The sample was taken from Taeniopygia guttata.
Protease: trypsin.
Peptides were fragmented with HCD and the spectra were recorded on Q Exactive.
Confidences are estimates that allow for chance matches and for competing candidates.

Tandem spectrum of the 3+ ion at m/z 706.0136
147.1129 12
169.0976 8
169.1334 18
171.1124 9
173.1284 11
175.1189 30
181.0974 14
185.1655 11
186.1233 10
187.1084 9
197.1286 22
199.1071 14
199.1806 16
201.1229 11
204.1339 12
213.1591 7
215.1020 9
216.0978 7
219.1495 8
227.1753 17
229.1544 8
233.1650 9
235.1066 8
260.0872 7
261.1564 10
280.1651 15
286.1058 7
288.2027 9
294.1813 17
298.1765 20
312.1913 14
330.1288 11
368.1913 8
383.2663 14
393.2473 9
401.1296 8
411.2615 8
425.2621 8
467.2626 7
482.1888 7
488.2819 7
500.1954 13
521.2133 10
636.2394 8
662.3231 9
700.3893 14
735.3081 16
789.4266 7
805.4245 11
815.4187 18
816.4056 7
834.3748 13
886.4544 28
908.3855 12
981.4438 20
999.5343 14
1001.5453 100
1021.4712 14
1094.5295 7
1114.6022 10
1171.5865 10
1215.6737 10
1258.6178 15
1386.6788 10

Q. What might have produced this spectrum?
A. VN(deam)DSTVLGASGDLADFQHLR
Reliability: high, 98%

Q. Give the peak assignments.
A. 175.12: y1; 288.20: y2; 425.26: y3; 700.39: y5; 815.42: y6; 886.45: y7; 999.53: y8; 1171.59: y10; 1258.62: y11; 1386.68: y13; 215.10: b2; 330.13: b3; 500.20: b5-18; 187.11: a2; 216.10: internal GAS; 260.09: internal SGD

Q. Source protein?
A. Proteasome subunit beta (B5G4H3), residues 95 to 114; it is shared, with other genes numbering 3.

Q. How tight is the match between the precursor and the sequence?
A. A theoretical m/z of 706.0150 puts the error at -2.0 ppm.

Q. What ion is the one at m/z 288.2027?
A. The peak at m/z 288.2027 comes from y2, that is, the last 2 residues (LR), charge 1+.